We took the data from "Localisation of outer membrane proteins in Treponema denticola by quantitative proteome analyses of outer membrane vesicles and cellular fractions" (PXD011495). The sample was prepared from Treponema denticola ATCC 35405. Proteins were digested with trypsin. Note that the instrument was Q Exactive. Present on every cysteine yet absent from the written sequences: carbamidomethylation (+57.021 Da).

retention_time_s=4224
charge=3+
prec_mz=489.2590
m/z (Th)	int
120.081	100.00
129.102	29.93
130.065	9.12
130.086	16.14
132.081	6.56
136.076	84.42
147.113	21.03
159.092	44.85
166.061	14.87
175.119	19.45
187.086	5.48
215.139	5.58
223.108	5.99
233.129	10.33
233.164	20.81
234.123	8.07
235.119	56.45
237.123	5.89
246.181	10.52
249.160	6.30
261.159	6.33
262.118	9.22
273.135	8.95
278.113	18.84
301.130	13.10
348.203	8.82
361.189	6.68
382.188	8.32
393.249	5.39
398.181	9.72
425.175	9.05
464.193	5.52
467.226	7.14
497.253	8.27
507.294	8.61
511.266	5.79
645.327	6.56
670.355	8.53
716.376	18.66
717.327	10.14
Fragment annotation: 120.081 [imm(F)] | 129.102 [y1-18] | 130.086 [y1-17] | 136.076 [imm(Y)] | 147.113 [y1] | 159.092 [imm(W)] | 234.123 [int. NF-28] | 235.119 [int. PH] | 246.181 [y2] | 262.118 [int. NF] | 273.135 [int. HY-28] | 278.113 [int. YN] | 301.130 [int. HY] | 348.203 [b3] | 361.189 [int. NFV] | 393.249 [y3] | 398.181 [int. PHY] | 464.193 [int. WYN] | 497.253 [int. PHYV] | 507.294 [y4] | 511.266 [b4] | 670.355 [y5]
Leading candidate: IPHYVWYNFVK
Confidence: secure
Modifications: none
Formula: C75H100N16O15
Monoisotopic mass: 1464.7554 Da
Precursor error: -0.2 ppm
Matched intensity: 73%
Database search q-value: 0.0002
Species: Treponema denticola
Observed mass: 1464.755 Da
Residues the ladder does not order: I1-H3, V5-W6